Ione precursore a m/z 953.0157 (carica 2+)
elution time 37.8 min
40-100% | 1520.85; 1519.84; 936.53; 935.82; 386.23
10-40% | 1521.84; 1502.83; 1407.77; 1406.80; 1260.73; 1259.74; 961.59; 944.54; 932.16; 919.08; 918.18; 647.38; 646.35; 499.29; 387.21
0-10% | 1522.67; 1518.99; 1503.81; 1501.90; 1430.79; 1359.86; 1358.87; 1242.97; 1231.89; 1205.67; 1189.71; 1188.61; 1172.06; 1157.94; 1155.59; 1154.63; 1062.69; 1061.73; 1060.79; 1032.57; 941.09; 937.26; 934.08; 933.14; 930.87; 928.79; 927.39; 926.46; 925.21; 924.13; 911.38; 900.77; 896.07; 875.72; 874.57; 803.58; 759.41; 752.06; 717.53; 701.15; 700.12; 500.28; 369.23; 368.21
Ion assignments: y3 (386.23), y4 (499.29), y5 (646.35), y6 (759.41), y7 (874.57), y8 (961.59), y10 (1188.61), y12 (1358.87), b7 (717.53), b12 (1259.74), b13 (1406.80), b14 (1519.84), y3-H2O (368.21), b9-H2O (926.46), b14-H2O (1501.90), b14-NH3 (1502.83), y3 13C (387.21), y5 13C (647.38), y7 13C (875.72), b12 13C (1260.73), y12 13C (1359.86), b13 13C (1407.77), b14-NH3 13C (1503.81), b14 13C (1520.85)
Hits: {"TFNLAGLQVSN[Deamidated]IFIPNR": "95%"}
Mods: deamidation on N11 | Molecular formula: C87H137N23O25 | Calculated mass: 1904.0156 Da | Error: +0.7 ppm | Intensity explained: 53% | Backbone bonds with an ion: 8 of 16 | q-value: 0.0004 | Taxon: Eubacterium limosum | Residues whose order the peaks leave open: T1-A5, G6-L7, Q8-V9, P15-R17

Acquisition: Source organism: Eubacterium limosum. Anaerobic cultures harvested at OD600 0.45; cryogrinding, RIPA and urea/thiourea lysis, TCA precipitation, trypsin digestion; 2D LC (high-pH C18, 8 fractions, then low-pH C18) on Orbitrap Fusion with CID/ETD ion-trap MS2. The sample: strain: ATCC 8486; material: cells; medium: defined medium with 50 mM proline betaine; treatment: growth substrate proline betaine. Cleavage enzyme: trypsin. Instrument: Orbitrap Fusion. Fragment m/z values are accurate only to about 0.5.